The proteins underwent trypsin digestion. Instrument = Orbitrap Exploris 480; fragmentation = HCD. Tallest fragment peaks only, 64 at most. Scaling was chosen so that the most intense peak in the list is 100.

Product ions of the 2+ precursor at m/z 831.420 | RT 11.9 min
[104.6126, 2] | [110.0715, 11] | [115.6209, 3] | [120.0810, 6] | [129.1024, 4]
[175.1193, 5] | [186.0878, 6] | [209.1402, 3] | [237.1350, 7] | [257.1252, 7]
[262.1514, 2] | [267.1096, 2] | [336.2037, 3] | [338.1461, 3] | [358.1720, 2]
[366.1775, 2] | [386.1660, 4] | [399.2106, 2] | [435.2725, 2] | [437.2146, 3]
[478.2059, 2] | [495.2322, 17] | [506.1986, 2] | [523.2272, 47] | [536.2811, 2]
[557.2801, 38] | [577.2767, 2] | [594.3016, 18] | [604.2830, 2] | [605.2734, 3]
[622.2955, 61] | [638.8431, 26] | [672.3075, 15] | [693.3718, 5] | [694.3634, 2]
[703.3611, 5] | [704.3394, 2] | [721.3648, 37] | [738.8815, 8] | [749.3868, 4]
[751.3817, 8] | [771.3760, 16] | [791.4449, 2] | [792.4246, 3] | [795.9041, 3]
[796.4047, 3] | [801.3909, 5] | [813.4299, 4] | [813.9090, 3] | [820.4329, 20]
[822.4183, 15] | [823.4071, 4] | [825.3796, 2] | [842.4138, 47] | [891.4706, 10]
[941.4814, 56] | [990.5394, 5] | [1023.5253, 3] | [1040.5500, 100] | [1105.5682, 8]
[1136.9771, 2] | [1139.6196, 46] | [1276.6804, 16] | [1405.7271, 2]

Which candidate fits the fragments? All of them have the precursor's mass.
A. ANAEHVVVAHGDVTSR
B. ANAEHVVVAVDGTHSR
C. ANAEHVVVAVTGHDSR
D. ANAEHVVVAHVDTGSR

Option B.

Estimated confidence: near certain, 99%
Fragment assignments:
175.12 → y1 +R
262.15 → y2 +S
399.21 → y3 +H
557.28 → y5 +GT
672.31 → y6 +D
771.38 → y7 +V
842.41 → y8 +A
941.48 → y9 +V
1040.55 → y10 +V
1139.62 → y11 +V
1276.68 → y12 +H
638.84 → y12^2+
1405.73 → y13 +E
703.36 → y13^2+
738.88 → y14^2+ +A
795.90 → y15^2+ +N
186.09 → b2 +AN
257.13 → b3 +A
386.17 → b4 +E
523.23 → b5 +H
622.30 → b6 +V
721.36 → b7 +V
820.43 → b8 +V
891.47 → b9 +A
990.54 → b10 +V
1105.57 → b11 +D
825.38 → y8-NH3
1023.53 → y10-NH3
694.36 → y13-H2O^2+
506.20 → b5-NH3
604.28 → b6-H2O
605.27 → b6-NH3
704.34 → b7-NH3
358.17 → a4
495.23 → a5
594.30 → a6
693.37 → a7
822.42 → p-H2O^2+
209.14 → internal-HV-CO
237.14 → internal-HV
267.11 → internal-EH
336.20 → internal-HVV
338.15 → internal-AEH
366.18 → internal-EHV
435.27 → internal-HVVV
437.21 → internal-AEHV
110.07 → imm H
796.40 → y15^2+ iso1